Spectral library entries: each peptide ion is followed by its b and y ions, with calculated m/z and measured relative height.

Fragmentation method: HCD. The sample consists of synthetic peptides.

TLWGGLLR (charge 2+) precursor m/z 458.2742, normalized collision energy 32
(701.409, 10000) y6
(515.330, 4800) y5
(215.139, 1100) b2
(458.309, 800) y4
(175.119, 600) y1
(288.203, 100) y2
(351.208, 100) y6(2+)
(401.287, 100) y3
(814.493, 100) y7

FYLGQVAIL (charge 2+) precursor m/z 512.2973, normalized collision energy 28
(132.102, 10000) y1
(779.409, 7900) b7
(708.372, 6899) b6
(245.186, 6699) y2
(609.303, 4099) b5
(311.139, 2300) b2
(892.493, 1200) b8
(424.223, 1000) b3
(481.245, 700) b4

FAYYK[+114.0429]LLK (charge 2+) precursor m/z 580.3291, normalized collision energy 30
(941.545, 10000) y6
(778.482, 5498) y5
(219.113, 4600) b2
(1012.583, 3701) y7
(615.419, 3101) y4
(471.276, 2200) y6(2+)
(147.113, 1801) y1
(373.281, 1100) y3
(382.176, 1100) b3
(260.197, 900) y2
(506.795, 400) y7(2+)
(900.461, 400) b6
(389.745, 200) y5(2+)
(787.377, 200) b5

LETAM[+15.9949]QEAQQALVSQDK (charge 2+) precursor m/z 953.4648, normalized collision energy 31
(477.230, 10000) y4
(1087.574, 3999) y10
(576.299, 3799) y5
(760.420, 2800) y7
(689.383, 2700) y6
(1216.617, 2200) y11
(262.140, 2000) y2
(1016.537, 1801) y9
(243.134, 1700) b2
(888.479, 1700) y8
(1344.675, 1500) y12
(344.182, 1000) b3
(390.198, 900) y3
(147.113, 600) y1
(1491.711, 600) y13
(415.219, 500) b4
(819.355, 500) b7
(562.254, 400) b5
(746.359, 400) y13(2+)
(1018.451, 400) b9
(890.392, 300) b8
(1146.510, 300) b10
(1562.748, 100) y14

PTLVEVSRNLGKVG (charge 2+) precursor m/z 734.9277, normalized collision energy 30
(697.412, 10000) b13(2+)
(647.878, 8501) b12(2+)
(1058.595, 5801) y10
(312.192, 4600) b3
(1157.664, 3601) y11
(199.108, 3401) b2
(830.484, 2800) y8
(929.553, 2700) y9
(1166.653, 2700) b11
(411.260, 2600) b4
(635.878, 2400) y12(2+)
(686.401, 2200) y13(2+)
(540.303, 1899) b5
(1109.631, 1899) b10
(639.371, 1801) b6
(1270.748, 1500) y12
(360.224, 1300) y4
(303.203, 1200) y3
(498.777, 800) b9(2+)
(996.547, 800) b9
(579.336, 700) y11(2+)
(882.504, 700) b8
(1371.795, 700) y13
(743.452, 600) y7
(583.830, 500) b11(2+)
(1294.748, 500) b12
(175.108, 400) y2
(555.319, 400) b10(2+)
(473.308, 300) y5

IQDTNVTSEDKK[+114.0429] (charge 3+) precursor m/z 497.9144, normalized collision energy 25
(720.352, 10000) y5
(821.400, 6401) y6
(572.267, 5298) b5
(671.336, 3999) b6
(633.320, 2400) y4
(242.150, 2000) b2
(504.278, 1600) y3
(411.204, 1500) y6(2+)
(360.680, 1100) y5(2+)
(625.797, 800) y10(2+)
(389.251, 600) y2
(261.156, 500) y1
(357.177, 500) b3
(458.225, 500) b4
(920.468, 500) y7
(772.384, 300) b7
(517.759, 200) y8(2+)
(568.283, 200) y9(2+)
(1034.511, 200) y8

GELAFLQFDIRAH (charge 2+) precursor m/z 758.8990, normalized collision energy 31
(759.404, 10000) b7
(886.453, 7300) y7
(300.155, 7002) b3
(156.077, 6299) y1
(999.537, 6201) y8
(496.299, 6001) y4
(758.394, 4299) y6
(1146.605, 4099) y9
(371.193, 3601) b4
(187.071, 2900) b2
(611.326, 2500) y5
(1217.643, 1801) y10
(383.215, 1600) y3
(518.261, 1500) b5
(609.325, 1200) y10(2+)
(573.806, 1100) y9(2+)
(500.272, 900) y8(2+)
(665.867, 800) y11(2+)
(227.114, 700) y2
(631.345, 700) b6
(443.730, 500) y7(2+)
(1361.721, 400) b12

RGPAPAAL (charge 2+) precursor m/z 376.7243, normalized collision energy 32
(550.310, 10000) b6
(132.102, 6001) y1
(382.220, 4099) b4
(621.347, 4099) b7
(203.139, 1899) y2
(479.272, 1899) b5
(240.140, 1200) b5(2+)
(275.658, 500) b6(2+)
(311.183, 300) b3
(371.229, 100) y4

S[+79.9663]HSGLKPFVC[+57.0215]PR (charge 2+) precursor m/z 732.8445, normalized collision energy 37
(775.392, 10000) y6
(1073.592, 2700) y9
(903.487, 2600) y7
(1160.625, 2300) y10
(175.119, 1200) y1
(272.172, 900) y2
(305.065, 900) b2
(678.339, 800) y5
(1016.571, 600) y8
(432.202, 500) y3
(649.345, 300) y11(2+)

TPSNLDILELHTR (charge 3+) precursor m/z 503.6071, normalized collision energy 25
(655.857, 10000) y11(2+)
(655.352, 7898) y5
(413.226, 5527) y3
(526.310, 4740) y4
(704.383, 3949) y12(2+)
(628.294, 3686) b6
(768.436, 3686) y6
(199.108, 3422) b2
(741.378, 3159) b7
(263.658, 2370) y4(2+)
(384.722, 2370) y6(2+)
(441.264, 2370) y7(2+)
(498.777, 2370) y8(2+)
(555.319, 2370) y9(2+)
(612.341, 2106) y10(2+)
(276.167, 1843) y2
(996.547, 1579) y8
(207.116, 1053) y3(2+)
(328.180, 1053) y5(2+)
(854.462, 1053) b8
(881.520, 1053) y7
(983.504, 1053) b9
(175.119, 527) y1
(400.183, 527) b4
(513.267, 527) b5
(617.327, 527) b11(2+)
(286.140, 263) b3

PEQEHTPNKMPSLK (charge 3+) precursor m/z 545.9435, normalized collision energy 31
(457.760, 10000) y8(2+)
(914.513, 10000) y8
(444.282, 8462) y4
(147.113, 7690) y1
(769.885, 6924) y13(2+)
(361.659, 6152) b6(2+)
(705.364, 6152) y12(2+)
(227.103, 5386) b2
(311.135, 5386) b5(2+)
(621.263, 3845) b5
(508.284, 3076) y9(2+)
(575.322, 3076) y5
(722.310, 3076) b6
(355.161, 2307) b3
(484.204, 2307) b4
(531.254, 2307) b9(2+)
(703.417, 2307) y6
(260.197, 1538) y2
(576.813, 1538) y10(2+)
(596.774, 1538) b10(2+)
(641.335, 1538) y11(2+)
(745.359, 1538) b13(2+)
(817.460, 1538) y7
(1015.560, 1538) y9

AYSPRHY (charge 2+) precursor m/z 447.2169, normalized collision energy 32
(659.326, 10000) y5
(572.294, 5498) y4
(235.108, 2000) b2
(330.167, 1801) y5(2+)
(822.389, 1300) y6
(286.651, 1100) y4(2+)
(319.140, 900) y2
(411.698, 700) y6(2+)
(182.081, 600) y1
(475.241, 400) y3
(575.294, 400) b5
(712.353, 400) b6
(322.140, 300) b3

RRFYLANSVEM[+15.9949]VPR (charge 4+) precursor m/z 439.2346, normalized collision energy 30
(504.772, 10000) b8(2+)
(461.256, 6602) b7(2+)
(647.318, 3899) y5
(272.172, 3401) y2
(518.276, 2400) y4
(371.240, 1899) y3
(404.235, 1700) b6(2+)
(175.119, 1600) y1
(618.828, 1600) b10(2+)
(554.307, 1500) b9(2+)
(368.716, 500) b5(2+)
(336.851, 300) b8(3+)
(692.346, 300) b11(2+)
(259.641, 200) y4(2+)
(312.174, 200) b4(2+)
(324.163, 200) y5(2+)
(136.589, 100) y2(2+)
(921.505, 100) b7

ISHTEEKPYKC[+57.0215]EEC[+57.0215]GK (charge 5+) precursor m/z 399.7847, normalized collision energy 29
(585.750, 10000) y9(2+)
(390.835, 3301) y9(3+)
(537.223, 2100) y8(2+)
(553.245, 2100) y13(3+)
(782.281, 2100) y6
(364.165, 1700) y3
(910.376, 1200) y7
(455.691, 1100) y7(2+)
(622.250, 1100) y5
(493.208, 1000) y4
(204.134, 900) y2
(714.318, 700) y11(2+)
(147.113, 600) y1
(1073.439, 600) y8
(598.931, 500) y14(3+)
(649.797, 500) y10(2+)
(476.548, 400) y11(3+)
(778.840, 400) y12(2+)
(391.644, 300) y6(2+)
(433.534, 300) y10(3+)
(1170.492, 200) y9
(519.562, 100) y12(3+)